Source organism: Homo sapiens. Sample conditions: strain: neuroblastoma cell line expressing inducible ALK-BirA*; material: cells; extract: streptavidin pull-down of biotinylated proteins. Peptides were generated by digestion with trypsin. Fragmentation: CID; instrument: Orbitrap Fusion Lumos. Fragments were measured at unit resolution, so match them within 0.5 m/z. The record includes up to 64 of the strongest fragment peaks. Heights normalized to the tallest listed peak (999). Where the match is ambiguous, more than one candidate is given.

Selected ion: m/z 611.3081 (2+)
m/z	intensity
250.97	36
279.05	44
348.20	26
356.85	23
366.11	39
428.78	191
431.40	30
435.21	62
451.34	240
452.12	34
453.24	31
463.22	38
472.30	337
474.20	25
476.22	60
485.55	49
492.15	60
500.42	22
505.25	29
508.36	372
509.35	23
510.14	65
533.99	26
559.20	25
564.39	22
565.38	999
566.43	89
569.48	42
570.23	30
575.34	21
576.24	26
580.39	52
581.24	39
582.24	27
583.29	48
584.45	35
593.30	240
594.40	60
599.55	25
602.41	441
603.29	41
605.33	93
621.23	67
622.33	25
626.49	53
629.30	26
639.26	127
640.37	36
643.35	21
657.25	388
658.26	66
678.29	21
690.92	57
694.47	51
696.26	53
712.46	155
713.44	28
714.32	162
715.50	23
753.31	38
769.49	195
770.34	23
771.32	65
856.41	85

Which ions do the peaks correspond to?
m/z 451.34: y1 +K(tmtpro)
m/z 508.36: y2 +G
m/z 565.38: y3 +G
m/z 712.46: y4 +F
m/z 769.49: y5 +G
m/z 856.41: y6 +S
m/z 428.78: y6^2+
m/z 472.30: y7^2+ +S
m/z 279.05: b2 +DY
m/z 366.11: b3 +S
m/z 510.14: b5 +SG
m/z 657.25: b6 +F
m/z 714.32: b7 +G
m/z 771.32: b8 +G
m/z 348.20: b3-H2O
m/z 435.21: b4-H2O
m/z 492.15: b5-H2O
m/z 639.26: b6-H2O
m/z 696.26: b7-H2O
m/z 753.31: b8-H2O
m/z 629.30: a6
m/z 602.41: parent-H2O^2+
m/z 509.35: y2 iso1
m/z 566.43: y3 iso1
m/z 640.37: b6-H2O iso1
m/z 658.26: b6 iso1
m/z 713.44: y4 iso1
m/z 715.50: b7 iso1
m/z 770.34: y5 iso1

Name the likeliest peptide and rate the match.
DYSSGFGGK(tmtpro), probability 0.99

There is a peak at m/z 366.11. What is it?
What appears at m/z 366.11 is b3, namely the first 3 residues (DYS), charge 1+.